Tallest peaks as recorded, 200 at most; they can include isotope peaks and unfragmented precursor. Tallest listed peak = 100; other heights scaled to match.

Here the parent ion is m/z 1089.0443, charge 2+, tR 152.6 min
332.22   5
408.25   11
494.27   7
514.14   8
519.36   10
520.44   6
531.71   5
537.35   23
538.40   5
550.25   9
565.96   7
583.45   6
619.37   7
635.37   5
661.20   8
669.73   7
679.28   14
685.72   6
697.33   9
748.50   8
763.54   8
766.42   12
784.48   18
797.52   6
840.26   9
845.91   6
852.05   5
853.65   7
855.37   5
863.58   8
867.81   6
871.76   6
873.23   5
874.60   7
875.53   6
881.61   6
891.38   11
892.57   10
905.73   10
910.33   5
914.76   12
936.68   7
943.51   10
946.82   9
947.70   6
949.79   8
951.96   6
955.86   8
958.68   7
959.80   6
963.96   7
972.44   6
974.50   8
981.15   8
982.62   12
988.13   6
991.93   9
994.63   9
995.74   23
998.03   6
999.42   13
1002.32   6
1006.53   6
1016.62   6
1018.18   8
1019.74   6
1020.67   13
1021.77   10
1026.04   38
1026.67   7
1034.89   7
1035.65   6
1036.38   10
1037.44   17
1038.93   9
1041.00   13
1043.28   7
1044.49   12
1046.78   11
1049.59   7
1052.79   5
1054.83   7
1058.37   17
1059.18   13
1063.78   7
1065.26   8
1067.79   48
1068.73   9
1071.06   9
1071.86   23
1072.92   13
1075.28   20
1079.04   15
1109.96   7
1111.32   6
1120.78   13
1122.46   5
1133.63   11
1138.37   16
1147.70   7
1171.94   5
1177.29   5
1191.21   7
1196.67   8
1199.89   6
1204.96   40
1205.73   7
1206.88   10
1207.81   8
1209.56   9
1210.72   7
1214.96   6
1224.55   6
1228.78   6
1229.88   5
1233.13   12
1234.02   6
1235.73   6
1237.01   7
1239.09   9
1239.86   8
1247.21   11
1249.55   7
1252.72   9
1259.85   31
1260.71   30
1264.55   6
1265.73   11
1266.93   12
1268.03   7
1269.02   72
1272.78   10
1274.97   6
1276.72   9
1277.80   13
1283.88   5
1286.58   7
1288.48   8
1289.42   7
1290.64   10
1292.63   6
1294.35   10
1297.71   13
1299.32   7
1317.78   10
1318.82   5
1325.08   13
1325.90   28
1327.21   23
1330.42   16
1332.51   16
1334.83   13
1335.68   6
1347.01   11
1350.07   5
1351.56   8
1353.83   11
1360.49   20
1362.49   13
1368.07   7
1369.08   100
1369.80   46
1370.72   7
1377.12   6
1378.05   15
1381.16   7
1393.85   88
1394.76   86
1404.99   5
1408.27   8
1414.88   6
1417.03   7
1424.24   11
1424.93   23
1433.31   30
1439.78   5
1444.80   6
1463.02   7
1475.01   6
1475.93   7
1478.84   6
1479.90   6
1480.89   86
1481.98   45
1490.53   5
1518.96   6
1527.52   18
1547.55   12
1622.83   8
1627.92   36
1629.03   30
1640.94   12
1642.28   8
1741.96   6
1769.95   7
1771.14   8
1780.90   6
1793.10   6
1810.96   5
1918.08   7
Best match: SDFSLFSPYLEQLIEFNK, secure
Mods: none
Precursor error: +0.6 ppm
Backbone bonds with an ion: 12 of 17
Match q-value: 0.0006
Species: Bacillus subtilis
Ion assignments: 332.22 (b3-H2O+); 408.25 (y3+); 519.36 (y4-H2O+); 537.35 (y4+); 538.40 (y4+ 13C); 550.25 (b5+); 697.33 (b6+); 763.54 (y6+); 766.42 (b7-H2O+); 784.48 (b7+); 874.60 (y7-NH3+); 881.61 (b8+); 914.76 (y15++); 988.13 (y16++); 1020.67 (y8+); 1021.77 (y8+ 13C); 1044.49 (b9+); 1133.63 (y9+); 1286.58 (b11+); 1393.85 (y11+); 1394.76 (y11+ 13C); 1414.88 (b12+); 1480.89 (y12+); 1481.98 (y12+ 13C); 1622.83 (b14-H2O+); 1627.92 (y13+); 1629.03 (y13+ 13C); 1640.94 (b14+); 1741.96 (a15+); 1769.95 (b15+); 1771.14 (b15+ 13C); 1810.96 (y15-NH3+)

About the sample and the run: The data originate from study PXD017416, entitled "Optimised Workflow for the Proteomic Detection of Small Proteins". The sample analysed here came from Bacillus subtilis subsp. subtilis str. 168. Sample conditions: strain: 168 trp+; material: cells; extract: Lys-C digest; method: LTQ Orbitrap Elite, CID. Fragmentation technique: CID. MS2 resolution: low (0.5 m/z tolerance).